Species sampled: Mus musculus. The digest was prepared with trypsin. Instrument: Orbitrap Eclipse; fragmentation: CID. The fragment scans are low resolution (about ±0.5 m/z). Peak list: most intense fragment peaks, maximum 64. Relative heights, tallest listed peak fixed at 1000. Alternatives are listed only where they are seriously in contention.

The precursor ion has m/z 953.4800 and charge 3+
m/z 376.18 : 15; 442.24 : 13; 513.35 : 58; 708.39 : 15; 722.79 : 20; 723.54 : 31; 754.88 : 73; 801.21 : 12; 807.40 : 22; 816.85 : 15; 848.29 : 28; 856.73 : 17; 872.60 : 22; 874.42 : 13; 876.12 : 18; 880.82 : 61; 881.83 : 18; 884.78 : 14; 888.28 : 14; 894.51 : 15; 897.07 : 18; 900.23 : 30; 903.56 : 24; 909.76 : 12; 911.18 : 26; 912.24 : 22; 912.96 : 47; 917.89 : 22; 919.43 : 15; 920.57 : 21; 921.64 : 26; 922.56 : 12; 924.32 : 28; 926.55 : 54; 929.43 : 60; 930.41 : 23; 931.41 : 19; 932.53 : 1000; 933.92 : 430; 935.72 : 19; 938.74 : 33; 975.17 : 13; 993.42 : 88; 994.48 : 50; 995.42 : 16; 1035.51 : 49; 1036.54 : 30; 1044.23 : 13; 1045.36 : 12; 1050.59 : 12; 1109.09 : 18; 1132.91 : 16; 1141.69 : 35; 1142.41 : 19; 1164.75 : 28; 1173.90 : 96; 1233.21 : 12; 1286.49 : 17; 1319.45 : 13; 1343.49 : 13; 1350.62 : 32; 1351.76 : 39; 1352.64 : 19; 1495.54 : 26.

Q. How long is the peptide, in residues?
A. 22 residues.

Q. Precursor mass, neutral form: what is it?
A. It comes to 2857.418 Da, via (m/z − 1.00728) × 3.

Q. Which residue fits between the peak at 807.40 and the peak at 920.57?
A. The observed gap, 113.17, agrees with the residue mass of leucine or isoleucine (L/I), 113.08.

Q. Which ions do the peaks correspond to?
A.
y_4 513.35
y_12++ 754.88
b_5 807.40
b_6 920.57
b_14++ 933.92
y_8 993.42
y_8 13C 994.48
b_18++ 1173.90
b_10 1350.62

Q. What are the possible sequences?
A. [TMT6plex]-TTYLVLDEADRMLDM[Oxidation]GFEPQIR (firm)

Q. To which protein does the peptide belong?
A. Probable ATP-dependent RNA helicase DDX5 (Ddx5, Q61656), residues 242 to 263.

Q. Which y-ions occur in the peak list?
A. y4, y8 and y12.

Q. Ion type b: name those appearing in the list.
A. b5, b6, b10, b14 and b18.

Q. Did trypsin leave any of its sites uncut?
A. Missed after R11; count 1.